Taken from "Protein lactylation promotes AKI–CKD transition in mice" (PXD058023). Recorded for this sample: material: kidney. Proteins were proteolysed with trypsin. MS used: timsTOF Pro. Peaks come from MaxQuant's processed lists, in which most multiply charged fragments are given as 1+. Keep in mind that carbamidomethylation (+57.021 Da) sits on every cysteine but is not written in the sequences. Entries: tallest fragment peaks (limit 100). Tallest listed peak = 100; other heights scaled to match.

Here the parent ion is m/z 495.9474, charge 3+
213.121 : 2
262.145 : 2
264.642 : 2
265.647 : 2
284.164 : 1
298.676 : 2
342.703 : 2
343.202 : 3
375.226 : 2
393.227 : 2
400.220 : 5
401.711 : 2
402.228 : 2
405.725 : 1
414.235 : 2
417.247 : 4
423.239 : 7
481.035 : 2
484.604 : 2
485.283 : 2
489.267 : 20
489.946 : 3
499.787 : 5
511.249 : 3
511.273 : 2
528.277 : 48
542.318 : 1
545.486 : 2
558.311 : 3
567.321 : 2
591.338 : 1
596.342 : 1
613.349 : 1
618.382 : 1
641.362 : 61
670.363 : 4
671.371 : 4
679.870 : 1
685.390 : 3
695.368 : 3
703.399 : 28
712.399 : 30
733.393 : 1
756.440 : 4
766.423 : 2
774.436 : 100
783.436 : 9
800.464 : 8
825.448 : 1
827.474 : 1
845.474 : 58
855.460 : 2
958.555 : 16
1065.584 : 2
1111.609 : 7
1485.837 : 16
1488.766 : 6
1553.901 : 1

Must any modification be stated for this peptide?
Yes (hydroxyisobutyrylation on K9).

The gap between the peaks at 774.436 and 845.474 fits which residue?
The difference is 71.038, which corresponds to alanine (A), residue mass 71.037.

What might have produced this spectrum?
KAEAQIAAK[hydroxyisobutyryl]NLDK, high

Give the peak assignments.
375.226: y(3)
489.267: y(4)
703.399: y(5)
774.436: y(6)
845.474: y(7)
423.239: y(7)++
958.555: y(8)
400.220: b(4)
528.277: b(5)
264.642: b(5)++
641.362: b(6)
712.399: b(7)
783.436: b(8)
1111.609: b(10)
670.363: b(12)++
685.390: y(5)-H2O
343.202: y(5)-H2O++
414.235: y(7)-H2O++
511.249: b(5)-NH3
695.368: b(7)-NH3
489.946: parent-H2O+++
1485.837: parent

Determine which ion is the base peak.
The ion y(6) gives the peak at m/z 774.436; it corresponds to the last 6 residues (AKNLDK), charge 1+.

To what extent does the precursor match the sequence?
m/z calculated: 495.9472. Resulting error: +0.3 ppm.